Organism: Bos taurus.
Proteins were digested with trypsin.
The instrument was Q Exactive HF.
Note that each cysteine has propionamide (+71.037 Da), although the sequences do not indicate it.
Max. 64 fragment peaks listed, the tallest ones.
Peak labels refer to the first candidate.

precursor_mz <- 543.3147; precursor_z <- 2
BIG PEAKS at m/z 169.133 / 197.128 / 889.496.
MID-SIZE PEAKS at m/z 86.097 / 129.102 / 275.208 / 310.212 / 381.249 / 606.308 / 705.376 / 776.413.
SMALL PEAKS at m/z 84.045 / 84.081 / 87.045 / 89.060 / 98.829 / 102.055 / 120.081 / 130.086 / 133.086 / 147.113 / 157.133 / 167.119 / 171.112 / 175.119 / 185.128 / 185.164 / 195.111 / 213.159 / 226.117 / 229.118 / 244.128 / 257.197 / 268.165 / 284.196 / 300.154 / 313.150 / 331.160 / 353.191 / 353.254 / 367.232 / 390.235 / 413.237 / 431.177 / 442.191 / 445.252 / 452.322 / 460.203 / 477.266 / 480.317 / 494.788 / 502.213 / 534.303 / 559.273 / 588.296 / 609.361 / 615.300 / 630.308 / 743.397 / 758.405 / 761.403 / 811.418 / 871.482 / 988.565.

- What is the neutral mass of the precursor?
  First m/z − 1.00728, then × 2: 1084.615 Da.

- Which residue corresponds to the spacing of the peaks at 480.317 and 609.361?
  Subtraction gives 129.044, which matches the residue mass of glutamate (E) (129.043).

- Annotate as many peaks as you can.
  147.113 is y1, 275.208 is y2, 390.235 is y3, 477.266 is y4, 606.308 is y5, 705.376 is y6, 353.191 is y6(2+), 776.413 is y7, 889.496 is y8, 445.252 is y8(2+), 988.565 is y9, 494.788 is y9(2+), 197.128 is b2, 310.212 is b3, 381.249 is b4, 480.317 is b5, 609.361 is b6, 811.418 is b8, 129.102 is y1-H2O, 130.086 is y1-NH3, 257.197 is y2-H2O, 588.296 is y5-H2O, 758.405 is y7-H2O, 871.482 is y8-H2O, 169.133 is a2, 353.254 is a4, 452.322 is a5, 534.303 is prec-H2O(2+), 157.133 is IA-CO internal, 171.112 is AV internal, 185.128 is IA internal, 185.164 is VI-CO internal, 213.159 is VI internal, 229.118 is VE internal, 244.128 is DK internal, 284.196 is VIA internal, 300.154 is AVE internal, 313.150 is SDK-H2O internal, 331.160 is SDK internal, 413.237 is IAVE internal, 431.177 is VESD internal, 460.203 is ESDK internal, 84.045 is imm. E-H2O, 84.081 is imm. K-NH3, 86.097 is imm. L/I, 102.055 is imm. E

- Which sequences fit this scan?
  PVIAVESDKK, high, 99%